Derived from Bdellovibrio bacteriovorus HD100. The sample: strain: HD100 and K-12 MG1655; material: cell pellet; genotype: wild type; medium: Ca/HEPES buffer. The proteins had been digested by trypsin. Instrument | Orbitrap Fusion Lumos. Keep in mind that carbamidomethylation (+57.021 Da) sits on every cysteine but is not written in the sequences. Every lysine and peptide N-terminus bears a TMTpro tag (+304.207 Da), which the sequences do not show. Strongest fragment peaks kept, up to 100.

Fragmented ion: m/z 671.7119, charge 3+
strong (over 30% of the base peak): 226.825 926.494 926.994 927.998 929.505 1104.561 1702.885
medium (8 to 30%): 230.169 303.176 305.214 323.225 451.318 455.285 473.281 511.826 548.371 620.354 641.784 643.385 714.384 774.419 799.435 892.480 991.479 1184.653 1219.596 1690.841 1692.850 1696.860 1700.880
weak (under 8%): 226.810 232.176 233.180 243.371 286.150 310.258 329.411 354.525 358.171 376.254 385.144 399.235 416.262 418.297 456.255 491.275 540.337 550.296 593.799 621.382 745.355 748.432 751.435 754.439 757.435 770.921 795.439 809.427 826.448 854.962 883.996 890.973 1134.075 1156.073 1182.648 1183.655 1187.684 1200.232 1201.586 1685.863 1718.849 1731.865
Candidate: GKDLGCMGIGLGAR
Posterior probability: 0.99
Mods: only the fixed ones
Formula: C73[13C]14H151N21[15N]4O24S2
Theoretical neutral mass: 2012.1156 Da
Intensity explained: 25%
Cleavages seen: 11 of 13
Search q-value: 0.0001
Species: Bdellovibrio bacteriovorus
Precursor neutral mass: 2012.114 Da
Order not fixed by the main ion series: G12-R14
Matched peaks:
286.15 y3-NH3
303.18 y3
305.21 whole tag
399.24 y4-NH3
416.26 y4
455.29 b3^2
456.26 y5-NH3
473.28 y5
511.83 b4^2
540.34 b5^2
620.35 b6^2
643.39 y7
714.38 b8^2
770.92 b9^2
774.42 y8
799.44 b10^2
826.45 y13^2
991.48 y10
1104.56 y11
1201.59 y12-H2O
1219.60 y12